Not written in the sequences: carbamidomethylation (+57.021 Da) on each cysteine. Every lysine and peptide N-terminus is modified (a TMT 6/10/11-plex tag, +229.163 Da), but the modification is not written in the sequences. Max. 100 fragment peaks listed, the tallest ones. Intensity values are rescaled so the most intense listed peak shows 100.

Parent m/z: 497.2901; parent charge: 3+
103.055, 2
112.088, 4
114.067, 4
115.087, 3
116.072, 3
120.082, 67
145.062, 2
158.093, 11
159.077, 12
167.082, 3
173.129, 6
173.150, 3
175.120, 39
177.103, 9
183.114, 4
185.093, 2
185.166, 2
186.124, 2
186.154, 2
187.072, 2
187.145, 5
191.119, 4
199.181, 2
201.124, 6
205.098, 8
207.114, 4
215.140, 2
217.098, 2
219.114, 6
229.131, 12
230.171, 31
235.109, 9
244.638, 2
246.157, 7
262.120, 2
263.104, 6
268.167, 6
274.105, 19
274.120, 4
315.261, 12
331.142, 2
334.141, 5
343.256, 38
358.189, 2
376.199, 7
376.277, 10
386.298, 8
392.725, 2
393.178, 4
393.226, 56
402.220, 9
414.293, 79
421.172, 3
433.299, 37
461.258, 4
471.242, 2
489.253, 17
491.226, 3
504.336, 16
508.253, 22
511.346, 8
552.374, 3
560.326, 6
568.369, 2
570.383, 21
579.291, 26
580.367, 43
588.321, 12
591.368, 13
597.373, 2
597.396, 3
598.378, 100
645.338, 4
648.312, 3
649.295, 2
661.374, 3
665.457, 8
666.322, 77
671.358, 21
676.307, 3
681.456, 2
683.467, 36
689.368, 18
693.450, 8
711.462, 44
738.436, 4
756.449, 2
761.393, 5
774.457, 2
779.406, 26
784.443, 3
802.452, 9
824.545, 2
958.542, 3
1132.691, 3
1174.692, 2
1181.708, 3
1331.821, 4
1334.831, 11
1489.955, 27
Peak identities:
- y(1) +R, 175.12
- y(2) +A, 246.16
- y(3) +F, 393.23
- y(4) +D, 508.25
- y(5) +A, 579.29
- y(6) +S, 666.32
- y(7) +L, 779.41
- b(1) +L, 343.26
- b(2) +A, 414.29
- b(3) +P, 511.35
- b(4) +S, 598.38
- b(5) +I, 711.46
- b(6) +L, 824.55
- y(1)-17, 158.09
- y(2)-17, 229.13
- y(3)-17, 376.20
- y(4)-17, 491.23
- y(6)-18, 648.31
- y(6)-17, 649.30
- y(7)-18, 761.39
- b(4)-18, 580.37
- b(5)-18, 693.45
- a(1), 315.26
- a(2), 386.30
- a(4), 570.38
- a(5), 683.47
- int SA, 159.08
- int PS-18, 167.08
- int SI-28, 173.13
- int SI-18, 183.11
- int PS, 185.09
- int AD, 187.07
- int FA-28, 191.12
- int SI, 201.12
- int FA, 219.11
- int DF-28, 235.11
- int DF, 263.10
- int SAD, 274.11
- int ADF, 334.14
- int SADF, 421.17
- Imm-R-17, 112.09
- Imm-F, 120.08
- cleaved tag, 230.17
Best candidate: LAPSILSADFAR
Match probability: 50%
Not ruled out: IAPSILSADFAR [50%]
Mass alone cannot separate the I and L versions.
Measured neutral mass: 1488.848 Da

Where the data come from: Source organism: Cupriavidus necator H16. Recorded for this sample: strain: H16; material: cells. Protease for the digest: trypsin. Acquisition was done on Q Exactive. Charge deconvolution was applied to those fragments whose charge was readable.